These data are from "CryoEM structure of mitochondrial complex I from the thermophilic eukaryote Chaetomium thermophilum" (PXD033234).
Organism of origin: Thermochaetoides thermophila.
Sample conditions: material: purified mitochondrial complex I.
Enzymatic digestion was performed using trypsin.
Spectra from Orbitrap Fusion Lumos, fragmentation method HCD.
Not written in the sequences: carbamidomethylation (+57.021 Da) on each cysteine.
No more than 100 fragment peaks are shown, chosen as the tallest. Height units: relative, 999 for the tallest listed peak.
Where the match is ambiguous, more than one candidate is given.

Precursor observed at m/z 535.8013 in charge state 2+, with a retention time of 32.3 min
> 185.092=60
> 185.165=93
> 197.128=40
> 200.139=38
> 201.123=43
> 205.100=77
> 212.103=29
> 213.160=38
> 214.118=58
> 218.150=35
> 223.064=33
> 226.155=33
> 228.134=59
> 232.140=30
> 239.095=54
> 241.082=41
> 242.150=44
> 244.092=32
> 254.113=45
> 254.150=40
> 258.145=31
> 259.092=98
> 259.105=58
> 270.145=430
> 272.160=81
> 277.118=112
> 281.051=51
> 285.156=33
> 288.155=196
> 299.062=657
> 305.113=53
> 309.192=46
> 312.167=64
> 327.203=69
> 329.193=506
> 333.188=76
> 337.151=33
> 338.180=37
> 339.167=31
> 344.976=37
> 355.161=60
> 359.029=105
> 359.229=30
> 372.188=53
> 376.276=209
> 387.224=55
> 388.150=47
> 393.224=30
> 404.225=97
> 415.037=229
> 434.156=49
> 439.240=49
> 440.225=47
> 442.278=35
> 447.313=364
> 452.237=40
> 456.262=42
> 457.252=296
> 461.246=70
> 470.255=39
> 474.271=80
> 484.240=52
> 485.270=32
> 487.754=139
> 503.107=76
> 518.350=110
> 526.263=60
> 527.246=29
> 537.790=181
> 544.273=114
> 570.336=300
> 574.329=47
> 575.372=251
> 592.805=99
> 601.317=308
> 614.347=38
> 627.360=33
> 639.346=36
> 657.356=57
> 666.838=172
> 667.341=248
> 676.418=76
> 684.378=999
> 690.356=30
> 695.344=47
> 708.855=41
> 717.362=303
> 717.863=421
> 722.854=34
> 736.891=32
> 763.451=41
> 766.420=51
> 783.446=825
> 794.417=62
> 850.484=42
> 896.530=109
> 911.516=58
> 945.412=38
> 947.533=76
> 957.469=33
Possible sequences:
- SSIVNLQPGR	0.99
Mods: none
Monoisotopic mass: 1069.5880 Da
Backbone bonds with an ion: 7 of 9
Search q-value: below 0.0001
From protein: Putative phosphoinositide binding protein (CTHT_0051170, G0SDB4)
Protein positions: 793-802
Organism: Chaetomium thermophilum
Observed mass: 1069.588 Da
Order not fixed by the main ion series: G9-R10
What each peak is: y2 232.140, b3-H2O 270.145, b3 288.155, y3-NH3 312.167, internal IVN 327.203, y3 329.193, a4 359.229, b4 387.224, y4-H2O 439.240, y4-NH3 440.225, y4 457.252, b5-NH3 484.240, y5 570.336, b6 614.347, y6 684.378, y7-NH3 766.420, y7 783.446, y8 896.530